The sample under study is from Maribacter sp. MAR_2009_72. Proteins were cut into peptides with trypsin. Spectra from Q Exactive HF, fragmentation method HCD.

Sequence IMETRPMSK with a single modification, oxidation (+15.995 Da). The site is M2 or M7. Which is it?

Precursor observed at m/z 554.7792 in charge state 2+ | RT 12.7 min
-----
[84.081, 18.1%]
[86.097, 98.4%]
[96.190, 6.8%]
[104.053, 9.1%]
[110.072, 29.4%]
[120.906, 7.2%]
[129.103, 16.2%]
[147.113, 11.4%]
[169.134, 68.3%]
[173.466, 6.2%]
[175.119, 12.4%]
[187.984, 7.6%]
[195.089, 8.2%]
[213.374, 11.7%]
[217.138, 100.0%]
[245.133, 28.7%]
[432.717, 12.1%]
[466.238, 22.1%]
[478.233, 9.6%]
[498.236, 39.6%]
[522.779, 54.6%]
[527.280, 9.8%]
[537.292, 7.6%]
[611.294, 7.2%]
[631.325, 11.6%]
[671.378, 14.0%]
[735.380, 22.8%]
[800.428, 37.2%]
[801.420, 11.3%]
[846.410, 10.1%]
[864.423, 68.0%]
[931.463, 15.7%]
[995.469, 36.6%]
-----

The modification is assigned to M7: IMETRPM(+15.99)SK. When tested against b2 at 245.133, y6 at 735.380 and y7 at 864.423, the placement at M7 holds and the placement at M2 does not.

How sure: secure, 99%
Explained peaks: [(147.113, "y1 +K"), (478.233, "y4 +PM(+15.99)S"), (735.380, "y6 +TR"), (864.423, "y7 +E"), (432.717, "y7(2+)"), (995.469, "y8 +M"), (498.236, "y8(2+)"), (245.133, "b2 +IM"), (631.325, "b5 +ETR"), (129.103, "y1-H2O"), (800.428, "y7-CH4SO"), (846.410, "y7-H2O"), (931.463, "y8-CH4SO"), (466.238, "y8-CH4SO(2+)"), (217.138, "a2"), (522.779, "precursor-CH4SO(2+)"), (84.081, "imm. K-NH3"), (86.097, "imm. L/I"), (104.053, "imm. M")]